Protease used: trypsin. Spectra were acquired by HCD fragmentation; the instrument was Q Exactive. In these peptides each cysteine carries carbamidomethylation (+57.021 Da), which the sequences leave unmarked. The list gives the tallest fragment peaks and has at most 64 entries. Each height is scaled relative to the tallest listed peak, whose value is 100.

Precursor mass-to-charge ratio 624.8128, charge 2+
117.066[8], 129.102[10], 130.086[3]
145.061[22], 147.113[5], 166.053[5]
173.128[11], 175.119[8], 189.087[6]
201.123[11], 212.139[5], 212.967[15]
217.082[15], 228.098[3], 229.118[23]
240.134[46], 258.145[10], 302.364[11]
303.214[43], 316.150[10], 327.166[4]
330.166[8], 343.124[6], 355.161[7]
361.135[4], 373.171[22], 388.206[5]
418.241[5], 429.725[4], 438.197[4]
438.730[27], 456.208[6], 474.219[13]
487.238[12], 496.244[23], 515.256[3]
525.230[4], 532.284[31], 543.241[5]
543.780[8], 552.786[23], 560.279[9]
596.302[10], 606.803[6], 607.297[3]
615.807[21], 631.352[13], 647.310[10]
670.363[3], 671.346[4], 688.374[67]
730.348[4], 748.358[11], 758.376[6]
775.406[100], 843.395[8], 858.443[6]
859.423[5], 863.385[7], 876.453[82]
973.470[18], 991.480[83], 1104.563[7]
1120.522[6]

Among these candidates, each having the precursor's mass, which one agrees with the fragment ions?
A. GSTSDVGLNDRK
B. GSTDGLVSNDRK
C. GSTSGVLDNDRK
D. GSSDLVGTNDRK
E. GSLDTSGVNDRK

Which one? E, GSLDTSGVNDRK.

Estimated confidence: secure, 99%
Annotated peaks:
ion	m/z
y7	775.406
y9	991.480
y8	876.453
y6	688.374
b3-18	240.134
y2	303.214
y4	532.284
y8(2+)	438.730
y9(2+)	496.244
internal LD	229.118
y10(2+)	552.786
b2	145.061
b4	373.171
precursor-18(2+)	615.807
y9-18	973.470
internal DT	217.082
b5	474.219
y5	631.352
y9-18(2+)	487.238
internal SL-28	173.128
internal SL	201.123
b3	258.145
internal SLD	316.150
y1-18	129.102
y11(2+)	596.302
y10-18(2+)	543.780
a2	117.066
internal LDT	330.166
y10	1104.563
b4-18	355.161
y8-18	858.443
b5-18	456.208
internal TS	189.087
y7-17	758.376
y7(2+)	388.206
y3	418.241
y1	147.113
y8-17	859.423
b6-18	543.241
y8-18(2+)	429.725
internal DTSG	361.135
y6-17	671.346
y1-17	130.086
y6-18	670.363
y4-17	515.256